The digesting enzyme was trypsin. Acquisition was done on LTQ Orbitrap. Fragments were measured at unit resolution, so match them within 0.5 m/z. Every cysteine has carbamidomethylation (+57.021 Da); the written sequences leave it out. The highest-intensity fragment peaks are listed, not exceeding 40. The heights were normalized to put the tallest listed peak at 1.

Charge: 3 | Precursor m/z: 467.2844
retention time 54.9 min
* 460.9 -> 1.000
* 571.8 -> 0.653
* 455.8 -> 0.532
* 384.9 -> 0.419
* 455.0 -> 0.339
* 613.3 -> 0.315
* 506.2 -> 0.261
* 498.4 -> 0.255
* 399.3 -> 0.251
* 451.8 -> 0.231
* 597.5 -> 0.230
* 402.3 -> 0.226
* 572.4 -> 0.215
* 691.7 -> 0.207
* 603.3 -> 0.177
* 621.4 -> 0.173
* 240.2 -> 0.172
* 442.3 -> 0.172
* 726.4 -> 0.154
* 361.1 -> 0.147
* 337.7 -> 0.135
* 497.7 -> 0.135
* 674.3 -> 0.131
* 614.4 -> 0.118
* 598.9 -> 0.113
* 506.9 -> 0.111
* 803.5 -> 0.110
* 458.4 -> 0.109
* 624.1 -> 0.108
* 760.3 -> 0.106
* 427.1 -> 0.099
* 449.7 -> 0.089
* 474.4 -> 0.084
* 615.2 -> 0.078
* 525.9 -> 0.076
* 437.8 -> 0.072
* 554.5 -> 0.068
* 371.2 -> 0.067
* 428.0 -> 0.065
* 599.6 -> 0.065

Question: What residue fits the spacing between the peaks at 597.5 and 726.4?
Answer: The peaks are 128.9 apart, matching glutamate (E) with residue mass 129.0.

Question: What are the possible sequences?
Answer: LVHPGVAEVVFVK[+6.0201] (0.99)

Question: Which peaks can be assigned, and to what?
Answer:
m/z 399.3: y3
m/z 498.4: y4
m/z 597.5: y5
m/z 726.4: y6
m/z 525.9: y10++
m/z 603.3: b6
m/z 674.3: b7
m/z 337.7: b7++
m/z 803.5: b8
m/z 402.3: b8++
m/z 451.8: b9++

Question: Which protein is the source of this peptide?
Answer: Polymerase delta-interacting protein 3 (Poldip3, Q8BG81), residues 311 to 323.

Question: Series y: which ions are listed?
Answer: y3, y4, y5, y6 and y10.

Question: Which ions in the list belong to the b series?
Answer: b6, b7, b8 and b9.

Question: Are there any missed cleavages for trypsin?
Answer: There are none.